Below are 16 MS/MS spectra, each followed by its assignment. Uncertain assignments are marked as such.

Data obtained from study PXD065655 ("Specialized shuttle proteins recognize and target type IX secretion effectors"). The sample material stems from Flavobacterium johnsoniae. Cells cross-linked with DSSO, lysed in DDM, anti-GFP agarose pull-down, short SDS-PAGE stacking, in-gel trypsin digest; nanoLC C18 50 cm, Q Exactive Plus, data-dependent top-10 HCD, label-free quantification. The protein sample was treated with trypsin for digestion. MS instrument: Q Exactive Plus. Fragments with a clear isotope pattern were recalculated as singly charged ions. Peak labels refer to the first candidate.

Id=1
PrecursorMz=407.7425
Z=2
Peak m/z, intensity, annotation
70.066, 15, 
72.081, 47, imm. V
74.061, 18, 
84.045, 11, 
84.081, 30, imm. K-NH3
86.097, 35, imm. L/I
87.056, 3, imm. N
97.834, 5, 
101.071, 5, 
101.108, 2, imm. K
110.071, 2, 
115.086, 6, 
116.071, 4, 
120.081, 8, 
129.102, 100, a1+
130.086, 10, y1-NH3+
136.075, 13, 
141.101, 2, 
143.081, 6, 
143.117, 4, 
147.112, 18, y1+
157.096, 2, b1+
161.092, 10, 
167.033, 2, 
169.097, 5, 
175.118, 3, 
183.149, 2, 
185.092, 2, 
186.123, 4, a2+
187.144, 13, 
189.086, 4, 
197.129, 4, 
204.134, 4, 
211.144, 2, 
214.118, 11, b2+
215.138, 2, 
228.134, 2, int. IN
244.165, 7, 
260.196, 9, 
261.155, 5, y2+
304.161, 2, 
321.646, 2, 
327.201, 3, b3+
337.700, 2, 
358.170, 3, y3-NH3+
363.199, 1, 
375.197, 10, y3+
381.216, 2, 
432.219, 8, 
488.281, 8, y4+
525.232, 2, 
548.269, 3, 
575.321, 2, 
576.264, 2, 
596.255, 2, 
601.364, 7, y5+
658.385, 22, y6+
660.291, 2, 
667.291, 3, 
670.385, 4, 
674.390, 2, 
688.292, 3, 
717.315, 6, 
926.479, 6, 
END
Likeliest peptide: [Carbamidomethyl]-VGLINNK
Certainty: 85%
Competing matches: anything else (15%)
Calculated mass: 813.4709 Da
Precursor neutral mass: 813.470 Da

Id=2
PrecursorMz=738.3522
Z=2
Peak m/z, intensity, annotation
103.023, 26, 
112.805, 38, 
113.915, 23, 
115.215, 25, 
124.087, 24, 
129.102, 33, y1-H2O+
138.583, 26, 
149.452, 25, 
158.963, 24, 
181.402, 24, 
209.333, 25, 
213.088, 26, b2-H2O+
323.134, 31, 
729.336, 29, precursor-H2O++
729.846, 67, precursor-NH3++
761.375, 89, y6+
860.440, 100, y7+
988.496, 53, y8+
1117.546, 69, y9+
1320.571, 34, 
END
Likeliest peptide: ETQEQVE[Carbamidomethyl]NEGKK
Certainty: 20%
Competing matches: ETQEQVENE[Carbamidomethyl]GKK (15%); anything else (65%)
Positional isomers that this scan does not fully resolve.
Precursor neutral mass: 1474.690 Da

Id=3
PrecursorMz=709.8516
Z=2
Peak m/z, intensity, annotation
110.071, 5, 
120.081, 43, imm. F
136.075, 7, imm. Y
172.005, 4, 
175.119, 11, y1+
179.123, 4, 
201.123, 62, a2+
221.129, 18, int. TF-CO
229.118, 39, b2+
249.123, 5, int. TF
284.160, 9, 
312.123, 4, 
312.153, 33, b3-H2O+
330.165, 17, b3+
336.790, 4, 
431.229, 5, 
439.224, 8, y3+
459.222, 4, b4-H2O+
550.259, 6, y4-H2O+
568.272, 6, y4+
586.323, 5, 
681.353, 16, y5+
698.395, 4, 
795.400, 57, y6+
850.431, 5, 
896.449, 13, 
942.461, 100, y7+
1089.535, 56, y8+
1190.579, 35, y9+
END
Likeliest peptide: DLTFFNLT[Formyl]YTR
Certainty: 70%
Competing matches: DLTFFNLTYT[Formyl]R (15%)
Positional isomers that this scan does not fully resolve.
Precursor neutral mass: 1417.689 Da

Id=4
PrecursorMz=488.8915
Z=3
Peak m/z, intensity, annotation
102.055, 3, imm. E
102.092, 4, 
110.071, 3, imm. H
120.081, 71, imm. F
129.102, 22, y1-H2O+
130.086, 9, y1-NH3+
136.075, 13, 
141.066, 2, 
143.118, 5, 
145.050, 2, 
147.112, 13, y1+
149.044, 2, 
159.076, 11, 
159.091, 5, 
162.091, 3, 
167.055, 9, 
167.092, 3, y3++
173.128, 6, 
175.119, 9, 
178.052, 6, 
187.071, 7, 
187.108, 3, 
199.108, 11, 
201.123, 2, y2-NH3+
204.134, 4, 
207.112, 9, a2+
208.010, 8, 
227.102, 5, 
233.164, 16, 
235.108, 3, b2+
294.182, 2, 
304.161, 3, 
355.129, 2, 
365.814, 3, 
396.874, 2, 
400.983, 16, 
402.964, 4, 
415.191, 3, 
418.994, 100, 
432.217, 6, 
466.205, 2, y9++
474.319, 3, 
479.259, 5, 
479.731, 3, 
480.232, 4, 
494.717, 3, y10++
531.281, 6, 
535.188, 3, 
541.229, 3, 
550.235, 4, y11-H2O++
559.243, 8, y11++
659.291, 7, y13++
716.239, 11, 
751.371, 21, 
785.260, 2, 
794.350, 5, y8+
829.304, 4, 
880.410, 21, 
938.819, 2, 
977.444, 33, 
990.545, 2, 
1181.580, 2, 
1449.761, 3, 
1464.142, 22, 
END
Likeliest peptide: FSIEGHTDSTGS[Formyl]AK
Certainty: 30%
Competing matches: FSIEGHTDS[Formyl]TGSAK (20%); FSIEGHT[Formyl]DSTGSAK (10%); FSIEGHTDST[Formyl]GSAK (10%); anything else (30%)
Positional isomers that this scan does not fully resolve.
Precursor neutral mass: 1463.653 Da

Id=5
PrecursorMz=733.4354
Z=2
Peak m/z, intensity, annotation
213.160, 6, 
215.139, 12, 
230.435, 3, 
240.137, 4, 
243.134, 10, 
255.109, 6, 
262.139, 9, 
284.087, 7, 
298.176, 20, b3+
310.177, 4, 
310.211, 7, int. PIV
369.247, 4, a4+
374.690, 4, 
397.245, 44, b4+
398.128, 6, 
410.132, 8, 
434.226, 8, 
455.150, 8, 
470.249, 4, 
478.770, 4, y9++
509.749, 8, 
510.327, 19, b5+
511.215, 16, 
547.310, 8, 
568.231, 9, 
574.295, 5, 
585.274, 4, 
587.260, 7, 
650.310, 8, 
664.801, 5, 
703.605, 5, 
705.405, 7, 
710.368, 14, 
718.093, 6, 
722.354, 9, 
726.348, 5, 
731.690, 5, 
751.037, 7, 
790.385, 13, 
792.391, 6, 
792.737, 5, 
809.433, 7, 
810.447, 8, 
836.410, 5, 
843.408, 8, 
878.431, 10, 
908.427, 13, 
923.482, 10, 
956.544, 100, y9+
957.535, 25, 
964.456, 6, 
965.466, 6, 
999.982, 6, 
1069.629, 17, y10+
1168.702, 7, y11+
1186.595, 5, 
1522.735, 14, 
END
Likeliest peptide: SPIVIPAGVTVE[Carbamidomethyl]VK
Certainty: 35%
Competing matches: anything else (65%)
Precursor neutral mass: 1464.856 Da

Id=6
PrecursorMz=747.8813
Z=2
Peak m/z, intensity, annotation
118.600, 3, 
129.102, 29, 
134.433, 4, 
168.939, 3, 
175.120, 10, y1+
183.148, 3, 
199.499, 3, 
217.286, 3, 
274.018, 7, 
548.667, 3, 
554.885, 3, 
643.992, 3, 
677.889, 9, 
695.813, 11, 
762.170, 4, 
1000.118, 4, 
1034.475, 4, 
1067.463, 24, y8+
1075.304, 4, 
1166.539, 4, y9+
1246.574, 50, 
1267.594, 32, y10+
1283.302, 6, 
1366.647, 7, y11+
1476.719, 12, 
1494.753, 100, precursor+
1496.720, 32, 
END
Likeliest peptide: KVTVNEVNYTD[Carbamidomethyl]R
Certainty: 20%
Competing matches: KVTVNE[Carbamidomethyl]VNYTDR (15%); anything else (65%)
Positional isomers that this scan does not fully resolve.
Precursor neutral mass: 1493.748 Da

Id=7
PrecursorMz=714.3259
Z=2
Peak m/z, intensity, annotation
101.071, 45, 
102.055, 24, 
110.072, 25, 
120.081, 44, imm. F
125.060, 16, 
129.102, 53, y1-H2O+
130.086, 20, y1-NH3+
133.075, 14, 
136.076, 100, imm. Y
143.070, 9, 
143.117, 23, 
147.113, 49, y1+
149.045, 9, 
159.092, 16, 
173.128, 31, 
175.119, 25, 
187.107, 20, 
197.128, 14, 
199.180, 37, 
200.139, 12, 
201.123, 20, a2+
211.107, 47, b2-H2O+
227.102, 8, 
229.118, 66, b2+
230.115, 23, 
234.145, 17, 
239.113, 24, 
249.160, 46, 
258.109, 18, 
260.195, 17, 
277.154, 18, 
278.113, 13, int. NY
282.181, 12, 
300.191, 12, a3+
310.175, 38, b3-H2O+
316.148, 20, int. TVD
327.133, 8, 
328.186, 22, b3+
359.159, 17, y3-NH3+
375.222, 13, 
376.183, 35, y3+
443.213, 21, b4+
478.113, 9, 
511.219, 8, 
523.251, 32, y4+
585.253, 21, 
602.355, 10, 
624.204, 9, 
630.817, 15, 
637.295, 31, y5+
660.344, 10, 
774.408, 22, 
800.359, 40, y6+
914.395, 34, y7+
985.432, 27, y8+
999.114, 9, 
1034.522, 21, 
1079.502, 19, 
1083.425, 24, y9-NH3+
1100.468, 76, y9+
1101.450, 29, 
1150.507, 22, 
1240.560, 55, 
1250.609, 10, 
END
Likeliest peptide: [Formyl]-VTVDANYNFNDK
Certainty: 85%
Competing matches: anything else (15%)
Calculated mass: 1426.6365 Da
Precursor neutral mass: 1426.637 Da

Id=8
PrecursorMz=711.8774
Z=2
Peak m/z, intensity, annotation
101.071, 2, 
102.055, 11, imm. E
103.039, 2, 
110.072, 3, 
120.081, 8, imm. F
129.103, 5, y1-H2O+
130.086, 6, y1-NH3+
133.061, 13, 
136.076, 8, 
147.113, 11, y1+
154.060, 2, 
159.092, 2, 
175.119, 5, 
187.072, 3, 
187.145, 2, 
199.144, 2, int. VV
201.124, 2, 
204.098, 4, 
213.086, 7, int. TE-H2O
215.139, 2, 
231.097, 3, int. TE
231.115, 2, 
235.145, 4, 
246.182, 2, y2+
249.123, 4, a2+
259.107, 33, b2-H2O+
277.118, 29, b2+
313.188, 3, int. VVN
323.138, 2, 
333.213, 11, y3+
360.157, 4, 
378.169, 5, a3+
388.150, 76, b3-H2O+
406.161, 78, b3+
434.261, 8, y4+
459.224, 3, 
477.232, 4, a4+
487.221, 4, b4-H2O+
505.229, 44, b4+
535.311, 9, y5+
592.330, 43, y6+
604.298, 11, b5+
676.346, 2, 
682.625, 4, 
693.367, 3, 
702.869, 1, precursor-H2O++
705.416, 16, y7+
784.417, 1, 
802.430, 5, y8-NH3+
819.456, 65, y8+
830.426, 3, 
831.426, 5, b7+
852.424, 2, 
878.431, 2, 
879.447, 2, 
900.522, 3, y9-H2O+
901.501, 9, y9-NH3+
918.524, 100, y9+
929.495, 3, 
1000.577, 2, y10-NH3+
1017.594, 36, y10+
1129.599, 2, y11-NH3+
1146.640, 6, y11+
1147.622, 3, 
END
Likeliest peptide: [Formyl]-FTEVVNLGTTSVK
Certainty: 70%
Competing matches: FT[Formyl]EVVNLGTTSVK (15%)
Positional isomers that this scan does not fully resolve.
Precursor neutral mass: 1421.740 Da

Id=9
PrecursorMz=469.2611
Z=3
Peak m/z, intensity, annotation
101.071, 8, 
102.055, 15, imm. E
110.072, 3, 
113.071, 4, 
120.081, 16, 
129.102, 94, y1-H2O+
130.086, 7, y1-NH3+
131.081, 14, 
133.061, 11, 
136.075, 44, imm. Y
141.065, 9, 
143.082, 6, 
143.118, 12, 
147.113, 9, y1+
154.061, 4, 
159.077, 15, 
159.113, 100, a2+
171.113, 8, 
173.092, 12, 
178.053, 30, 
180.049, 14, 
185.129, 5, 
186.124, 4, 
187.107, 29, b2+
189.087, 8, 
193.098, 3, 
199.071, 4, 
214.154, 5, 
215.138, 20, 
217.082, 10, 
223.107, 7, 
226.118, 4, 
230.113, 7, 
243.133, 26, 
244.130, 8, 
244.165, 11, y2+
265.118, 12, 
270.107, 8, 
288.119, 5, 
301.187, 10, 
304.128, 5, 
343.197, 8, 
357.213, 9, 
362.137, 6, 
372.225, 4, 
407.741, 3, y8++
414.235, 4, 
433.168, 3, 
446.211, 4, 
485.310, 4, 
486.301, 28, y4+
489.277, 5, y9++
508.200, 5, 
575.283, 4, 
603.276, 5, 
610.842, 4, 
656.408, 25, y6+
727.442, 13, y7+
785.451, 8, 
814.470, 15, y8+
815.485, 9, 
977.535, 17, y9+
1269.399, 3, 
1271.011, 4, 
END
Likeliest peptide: SVLEYSAGLGK[Carbamidomethyl]PK
Certainty: 70%
Competing matches: anything else (30%)
Precursor neutral mass: 1404.761 Da

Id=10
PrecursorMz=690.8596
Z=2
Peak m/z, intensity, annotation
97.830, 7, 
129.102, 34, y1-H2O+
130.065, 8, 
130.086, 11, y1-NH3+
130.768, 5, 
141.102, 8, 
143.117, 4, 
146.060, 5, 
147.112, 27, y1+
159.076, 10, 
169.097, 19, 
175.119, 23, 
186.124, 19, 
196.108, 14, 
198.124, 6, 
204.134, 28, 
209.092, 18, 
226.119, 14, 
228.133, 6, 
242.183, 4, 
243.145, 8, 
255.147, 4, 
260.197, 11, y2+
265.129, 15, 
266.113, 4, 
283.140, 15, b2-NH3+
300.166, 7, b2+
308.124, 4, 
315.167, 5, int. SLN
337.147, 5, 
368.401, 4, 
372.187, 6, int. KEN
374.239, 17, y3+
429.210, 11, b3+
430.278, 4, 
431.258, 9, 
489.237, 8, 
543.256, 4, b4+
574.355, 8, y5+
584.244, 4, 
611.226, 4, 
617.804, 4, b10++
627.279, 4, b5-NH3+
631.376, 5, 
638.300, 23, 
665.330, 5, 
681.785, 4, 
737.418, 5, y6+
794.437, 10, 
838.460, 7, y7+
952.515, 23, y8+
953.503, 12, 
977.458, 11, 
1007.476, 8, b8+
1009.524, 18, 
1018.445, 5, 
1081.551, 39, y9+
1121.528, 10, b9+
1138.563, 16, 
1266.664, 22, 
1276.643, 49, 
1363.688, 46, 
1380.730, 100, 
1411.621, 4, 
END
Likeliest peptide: [Carbamidomethyl]-NKENTYSLNIK
Certainty: 30%
Competing matches: NK[Carbamidomethyl]ENTYSLNIK (25%); NKE[Carbamidomethyl]NTYSLNIK (20%); anything else (25%)
Positional isomers that this scan does not fully resolve.
Precursor neutral mass: 1379.705 Da

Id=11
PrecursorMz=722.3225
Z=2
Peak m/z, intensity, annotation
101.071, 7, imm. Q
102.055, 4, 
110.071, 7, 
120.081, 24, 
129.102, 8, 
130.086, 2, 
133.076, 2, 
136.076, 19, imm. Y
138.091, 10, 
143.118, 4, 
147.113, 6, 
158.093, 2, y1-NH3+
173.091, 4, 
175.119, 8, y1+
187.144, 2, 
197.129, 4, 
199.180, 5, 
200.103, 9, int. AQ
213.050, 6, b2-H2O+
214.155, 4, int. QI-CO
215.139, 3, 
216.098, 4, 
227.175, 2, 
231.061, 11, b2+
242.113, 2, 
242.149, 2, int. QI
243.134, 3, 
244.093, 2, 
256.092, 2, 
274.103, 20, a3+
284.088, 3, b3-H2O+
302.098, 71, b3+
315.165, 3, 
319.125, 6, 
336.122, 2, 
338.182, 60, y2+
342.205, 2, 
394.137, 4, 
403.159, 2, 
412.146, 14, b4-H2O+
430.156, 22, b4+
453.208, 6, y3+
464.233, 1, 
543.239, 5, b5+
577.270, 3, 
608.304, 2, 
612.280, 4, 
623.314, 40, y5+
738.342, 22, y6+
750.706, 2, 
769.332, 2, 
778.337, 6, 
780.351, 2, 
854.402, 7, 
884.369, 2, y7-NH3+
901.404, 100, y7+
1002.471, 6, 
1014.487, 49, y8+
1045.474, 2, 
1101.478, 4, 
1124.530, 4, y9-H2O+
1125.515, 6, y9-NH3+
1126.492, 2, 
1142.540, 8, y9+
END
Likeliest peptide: [Formyl]-SDAQIYDGLDYR
Certainty: 70%
Competing matches: S[Formyl]DAQIYDGLDYR (20%)
Positional isomers that this scan does not fully resolve.
Precursor neutral mass: 1442.630 Da

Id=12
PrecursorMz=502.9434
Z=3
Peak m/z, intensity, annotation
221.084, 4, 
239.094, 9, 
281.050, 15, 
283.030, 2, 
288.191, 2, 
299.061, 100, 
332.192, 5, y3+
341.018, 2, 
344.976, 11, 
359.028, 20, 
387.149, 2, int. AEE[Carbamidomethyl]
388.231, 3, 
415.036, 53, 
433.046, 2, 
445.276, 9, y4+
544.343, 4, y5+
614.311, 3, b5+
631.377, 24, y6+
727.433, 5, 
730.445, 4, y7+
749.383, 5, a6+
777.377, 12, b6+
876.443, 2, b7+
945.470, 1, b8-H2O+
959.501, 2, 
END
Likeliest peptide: VKAEE[Carbamidomethyl]YVSVLGQK
Certainty: 25%
Competing matches: VKAE[Carbamidomethyl]EYVSVLGQK (25%); [Carbamidomethyl]-VKAEEYVSVLGQK (20%); VK[Carbamidomethyl]AEEYVSVLGQK (5%); anything else (25%)
Positional isomers that this scan does not fully resolve.
Precursor neutral mass: 1505.808 Da

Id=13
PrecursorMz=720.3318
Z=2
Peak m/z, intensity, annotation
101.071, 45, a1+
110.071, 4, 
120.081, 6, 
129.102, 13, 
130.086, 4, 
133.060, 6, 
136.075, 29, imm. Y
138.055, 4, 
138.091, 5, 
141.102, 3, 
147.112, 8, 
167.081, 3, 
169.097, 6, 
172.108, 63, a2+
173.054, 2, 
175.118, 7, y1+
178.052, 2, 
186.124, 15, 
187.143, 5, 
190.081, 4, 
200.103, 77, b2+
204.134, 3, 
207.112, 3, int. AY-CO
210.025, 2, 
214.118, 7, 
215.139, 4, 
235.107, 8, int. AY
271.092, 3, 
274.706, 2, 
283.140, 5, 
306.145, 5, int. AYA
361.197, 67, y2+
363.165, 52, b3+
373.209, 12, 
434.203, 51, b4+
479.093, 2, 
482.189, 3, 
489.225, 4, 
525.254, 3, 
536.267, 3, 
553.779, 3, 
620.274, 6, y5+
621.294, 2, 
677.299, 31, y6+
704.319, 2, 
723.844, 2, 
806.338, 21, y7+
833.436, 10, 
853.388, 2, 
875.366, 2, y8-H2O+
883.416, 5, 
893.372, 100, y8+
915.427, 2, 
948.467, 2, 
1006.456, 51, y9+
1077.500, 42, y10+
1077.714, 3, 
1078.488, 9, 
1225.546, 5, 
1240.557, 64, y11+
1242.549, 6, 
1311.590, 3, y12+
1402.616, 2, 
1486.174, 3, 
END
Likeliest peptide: [Carbamidomethyl]-AAYAISEGGSDWR
Certainty: 85%
Competing matches: anything else (15%)
Calculated mass: 1438.6477 Da
Precursor neutral mass: 1438.649 Da

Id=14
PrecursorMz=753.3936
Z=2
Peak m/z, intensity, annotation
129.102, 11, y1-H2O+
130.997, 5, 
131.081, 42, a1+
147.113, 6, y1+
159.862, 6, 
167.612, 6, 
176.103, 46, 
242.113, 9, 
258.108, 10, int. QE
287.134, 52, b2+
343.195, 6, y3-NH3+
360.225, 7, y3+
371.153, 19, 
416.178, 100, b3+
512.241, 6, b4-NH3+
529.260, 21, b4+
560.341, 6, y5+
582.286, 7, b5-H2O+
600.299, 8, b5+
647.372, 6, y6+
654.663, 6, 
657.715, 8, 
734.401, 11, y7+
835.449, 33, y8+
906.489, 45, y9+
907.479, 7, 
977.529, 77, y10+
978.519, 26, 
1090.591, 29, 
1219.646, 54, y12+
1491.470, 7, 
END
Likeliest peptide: [Carbamidomethyl]-TQEIAATSSTVNVK
Certainty: 65%
Competing matches: anything else (35%)
Precursor neutral mass: 1504.773 Da

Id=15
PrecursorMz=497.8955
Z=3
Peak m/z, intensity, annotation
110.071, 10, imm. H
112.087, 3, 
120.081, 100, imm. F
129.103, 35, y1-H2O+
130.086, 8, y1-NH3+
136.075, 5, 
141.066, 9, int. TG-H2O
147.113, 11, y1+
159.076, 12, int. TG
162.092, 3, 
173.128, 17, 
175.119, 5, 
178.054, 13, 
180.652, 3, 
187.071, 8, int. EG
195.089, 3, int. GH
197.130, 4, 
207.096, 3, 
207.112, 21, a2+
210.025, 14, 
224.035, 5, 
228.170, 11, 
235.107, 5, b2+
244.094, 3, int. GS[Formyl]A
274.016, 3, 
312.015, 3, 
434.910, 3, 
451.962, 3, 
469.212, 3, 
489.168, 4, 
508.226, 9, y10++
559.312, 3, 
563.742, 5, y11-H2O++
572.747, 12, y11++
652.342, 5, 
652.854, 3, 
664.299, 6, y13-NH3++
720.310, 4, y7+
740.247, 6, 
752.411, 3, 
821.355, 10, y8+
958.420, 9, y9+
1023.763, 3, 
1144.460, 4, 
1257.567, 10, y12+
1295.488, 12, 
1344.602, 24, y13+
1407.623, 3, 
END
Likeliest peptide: FSIEGHTDNTGS[Formyl]AK
Certainty: 55%
Competing matches: FSIEGHTDNT[Formyl]GSAK (30%); anything else (15%)
Positional isomers that this scan does not fully resolve.
Precursor neutral mass: 1490.665 Da

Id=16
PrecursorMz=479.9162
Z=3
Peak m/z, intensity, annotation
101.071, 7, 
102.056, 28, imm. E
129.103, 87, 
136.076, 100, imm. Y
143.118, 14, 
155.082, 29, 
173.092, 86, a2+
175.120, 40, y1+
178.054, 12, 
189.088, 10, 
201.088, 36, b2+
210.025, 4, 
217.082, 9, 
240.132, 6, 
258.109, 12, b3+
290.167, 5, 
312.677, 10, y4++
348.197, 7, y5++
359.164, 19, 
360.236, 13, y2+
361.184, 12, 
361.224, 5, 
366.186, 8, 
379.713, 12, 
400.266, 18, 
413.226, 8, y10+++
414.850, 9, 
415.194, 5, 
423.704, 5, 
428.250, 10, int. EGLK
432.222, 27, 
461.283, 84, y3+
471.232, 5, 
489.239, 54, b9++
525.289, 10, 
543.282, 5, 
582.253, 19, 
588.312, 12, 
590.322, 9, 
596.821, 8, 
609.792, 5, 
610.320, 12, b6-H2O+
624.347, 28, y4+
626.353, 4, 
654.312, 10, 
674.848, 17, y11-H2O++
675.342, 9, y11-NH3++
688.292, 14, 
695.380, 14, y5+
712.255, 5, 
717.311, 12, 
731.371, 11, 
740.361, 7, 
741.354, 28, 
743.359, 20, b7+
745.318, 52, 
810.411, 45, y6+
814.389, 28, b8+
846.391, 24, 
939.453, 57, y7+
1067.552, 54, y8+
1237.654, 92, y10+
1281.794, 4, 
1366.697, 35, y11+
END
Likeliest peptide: AEGLKEDAYTK[Carbamidomethyl]R
Certainty: 90%
Calculated mass: 1436.7260 Da
Precursor neutral mass: 1436.727 Da